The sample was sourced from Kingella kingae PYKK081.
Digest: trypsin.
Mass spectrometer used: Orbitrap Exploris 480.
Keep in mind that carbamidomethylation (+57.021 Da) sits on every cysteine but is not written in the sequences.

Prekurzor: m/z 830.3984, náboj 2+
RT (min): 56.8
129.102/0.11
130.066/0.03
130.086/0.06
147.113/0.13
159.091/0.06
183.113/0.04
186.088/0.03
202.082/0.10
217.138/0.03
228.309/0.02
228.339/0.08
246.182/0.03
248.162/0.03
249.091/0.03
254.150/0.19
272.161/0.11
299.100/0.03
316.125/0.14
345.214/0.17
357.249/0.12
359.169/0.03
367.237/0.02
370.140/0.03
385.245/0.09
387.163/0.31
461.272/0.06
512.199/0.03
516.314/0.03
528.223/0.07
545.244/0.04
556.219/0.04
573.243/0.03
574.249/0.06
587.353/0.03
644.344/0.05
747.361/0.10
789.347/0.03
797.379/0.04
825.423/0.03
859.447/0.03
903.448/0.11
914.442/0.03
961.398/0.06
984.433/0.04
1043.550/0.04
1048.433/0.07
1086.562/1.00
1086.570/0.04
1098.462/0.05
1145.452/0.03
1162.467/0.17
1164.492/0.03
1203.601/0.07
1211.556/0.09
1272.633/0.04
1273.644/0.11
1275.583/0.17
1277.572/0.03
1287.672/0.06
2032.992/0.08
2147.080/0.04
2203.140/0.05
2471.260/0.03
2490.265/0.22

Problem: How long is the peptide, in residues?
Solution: 16 amino acid residues.

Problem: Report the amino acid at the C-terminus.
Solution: That is lysine (K).

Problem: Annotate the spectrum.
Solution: y1 +K (147.113), y2 +T (248.162), y7 (789.347), y9 +GD (961.398), y10 +S (1048.433), y11 +N (1162.467), b3 +LSA (272.161), b4 +I (385.245), y1-H2O (129.102), y1-NH3 (130.086), y10-CH4SO (984.433), y11-NH3 (1145.452), y12-CH4SO (1211.556), b2-H2O (183.113), b3-H2O (254.150), b4-H2O (367.237), a4 (357.249)

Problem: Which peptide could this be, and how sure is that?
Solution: {"LSAIINSGDSSYM(+15.99)GTK": "confident"}